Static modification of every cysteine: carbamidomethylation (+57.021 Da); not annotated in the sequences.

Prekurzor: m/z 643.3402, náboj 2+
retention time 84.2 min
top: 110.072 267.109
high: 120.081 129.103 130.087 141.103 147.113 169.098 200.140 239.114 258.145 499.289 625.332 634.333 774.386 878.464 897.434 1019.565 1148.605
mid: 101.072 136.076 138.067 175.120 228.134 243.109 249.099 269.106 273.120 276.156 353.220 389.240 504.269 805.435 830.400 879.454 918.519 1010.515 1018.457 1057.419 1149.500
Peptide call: HETLTSLN(deam)LEK (prob. 90%)
Molecular formula: C55H92N14O21 | Theoretical neutral mass: 1284.6561 Da | Precursor mass error: +7.5 ppm | Explained intensity: 59% | Cleavages seen: 8 of 10 | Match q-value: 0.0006 | Protein: Protein FAM162A (FAM162A, Q96A26) | Protein positions: 129-139 | Protein's organism: Homo sapiens | Order not shown by the fragments: T5-L7
Matched peaks:
* 110.07 = H immonium
* 267.11 = b2
* 1019.57 = y9
* 147.11 = y1
* 129.10 = y1-H2O
* 258.15 = y2-H2O
* 897.43 = b8
* 634.33 = precursor-H2O^2
* 239.11 = a2
* 1148.61 = y10
* 130.09 = y1-NH3
* 276.16 = y2
* 389.24 = y3
* 249.10 = b2-H2O
* 805.44 = y7
* 918.52 = y8
* 504.27 = y4
* 1010.52 = b9

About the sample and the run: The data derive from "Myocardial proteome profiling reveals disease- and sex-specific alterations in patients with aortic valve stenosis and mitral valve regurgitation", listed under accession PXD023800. Organism of origin: Homo sapiens. Left ventricular myocardial biopsies from patients with aortic valve stenosis, mitral valve regurgitation and healthy donor hearts were profiled by label-free proteomics to find disease- and sex-specific protein changes. Individual samples were measured on an Orbitrap Fusion, and a pooled reference peptide mix from all groups was measured on a Q Exactive HF-X. Proteolytic enzyme: trypsin. Fragmented using HCD.